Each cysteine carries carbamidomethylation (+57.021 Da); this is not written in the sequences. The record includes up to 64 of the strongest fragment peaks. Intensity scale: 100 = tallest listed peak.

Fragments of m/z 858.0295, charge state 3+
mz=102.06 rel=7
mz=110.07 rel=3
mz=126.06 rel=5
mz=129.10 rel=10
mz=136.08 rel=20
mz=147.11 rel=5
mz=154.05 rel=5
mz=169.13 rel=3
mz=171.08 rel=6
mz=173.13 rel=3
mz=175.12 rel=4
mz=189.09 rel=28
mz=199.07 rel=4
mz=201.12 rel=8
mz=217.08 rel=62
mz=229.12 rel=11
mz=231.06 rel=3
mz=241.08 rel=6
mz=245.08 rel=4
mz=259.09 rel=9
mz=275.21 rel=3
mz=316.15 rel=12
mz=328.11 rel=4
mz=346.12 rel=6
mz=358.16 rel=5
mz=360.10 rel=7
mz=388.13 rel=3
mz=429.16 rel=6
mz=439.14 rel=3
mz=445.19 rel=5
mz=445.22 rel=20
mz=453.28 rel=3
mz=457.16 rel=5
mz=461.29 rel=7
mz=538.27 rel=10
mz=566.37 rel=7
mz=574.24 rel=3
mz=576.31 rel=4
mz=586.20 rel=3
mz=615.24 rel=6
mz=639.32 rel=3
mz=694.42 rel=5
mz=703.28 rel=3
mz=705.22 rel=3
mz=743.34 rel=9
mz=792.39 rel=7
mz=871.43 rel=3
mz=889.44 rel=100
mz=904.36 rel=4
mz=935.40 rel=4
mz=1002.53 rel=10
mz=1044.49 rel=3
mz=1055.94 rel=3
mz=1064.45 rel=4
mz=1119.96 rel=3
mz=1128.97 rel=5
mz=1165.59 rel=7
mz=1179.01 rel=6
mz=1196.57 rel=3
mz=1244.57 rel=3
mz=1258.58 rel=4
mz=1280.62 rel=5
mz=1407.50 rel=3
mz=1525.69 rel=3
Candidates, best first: {"SEVEEESEEDEDYIPSEDWKK": "confident, 99%"}
Chemical formula: C109H158N24O48
Theoretical neutral mass: 2571.0660 Da
Error: +0.2 ppm
Intensity explained: 81%
Source protein: Mesoderm induction early response protein 1 (MIER1, Q8N108)
Organism: Homo sapiens
Ions assigned:
102.06	E immonium
129.10	y(1)-H2O
136.08	Y immonium
147.11	y(1)
189.09	a(2)
199.07	b(2)-H2O
201.12	EV-CO internal
217.08	b(2)
229.12	EV internal
241.08	EE-H2O internal
245.08	ED internal
259.09	EE internal
275.21	y(2)
316.15	b(3)
328.11	EES-H2O internal
346.12	EES internal
358.16	EVE internal
360.10	DED internal
388.13	EEE internal
429.16	PSED internal
445.19	b(4)
445.22	y(7)²⁺
461.29	y(3)
574.24	b(5)
576.31	y(4)
615.24	PSEDW internal
703.28	b(6)
743.34	PSEDWK internal
792.39	y(6)
871.43	y(7)-H2O
889.44	y(7)
935.40	y(15)²⁺
1002.53	y(8)
1055.94	y(17)-NH3²⁺
1064.45	y(17)²⁺
1119.96	y(18)-H2O²⁺
1128.97	y(18)²⁺
1165.59	y(9)
1280.62	y(10)
1407.50	b(12)

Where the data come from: Sample organism: Homo sapiens. Recorded for this sample: material: bladder tissue; method: LC-MS/MS, Q Exactive HF. The spectra were recorded with HCD fragmentation.